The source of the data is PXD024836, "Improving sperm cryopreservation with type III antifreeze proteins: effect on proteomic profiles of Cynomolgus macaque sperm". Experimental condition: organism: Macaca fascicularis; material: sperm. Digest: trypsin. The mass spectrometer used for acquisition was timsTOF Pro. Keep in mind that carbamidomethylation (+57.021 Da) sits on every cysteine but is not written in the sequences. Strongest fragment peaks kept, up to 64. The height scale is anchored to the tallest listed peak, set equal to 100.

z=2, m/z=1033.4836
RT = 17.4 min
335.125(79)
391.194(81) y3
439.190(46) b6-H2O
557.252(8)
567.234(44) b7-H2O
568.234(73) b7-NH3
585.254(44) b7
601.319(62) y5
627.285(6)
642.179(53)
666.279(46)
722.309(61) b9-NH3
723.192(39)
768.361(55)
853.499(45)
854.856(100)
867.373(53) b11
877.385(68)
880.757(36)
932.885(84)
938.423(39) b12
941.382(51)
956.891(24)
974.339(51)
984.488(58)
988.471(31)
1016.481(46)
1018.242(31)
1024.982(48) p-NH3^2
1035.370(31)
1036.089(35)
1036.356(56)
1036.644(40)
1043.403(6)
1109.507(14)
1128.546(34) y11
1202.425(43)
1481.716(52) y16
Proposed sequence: GPSAGSQPGGAAAAGAEQPLSER
Posterior probability: 55%
Alternative assignments: none in contention
Measured neutral mass: 2064.953 Da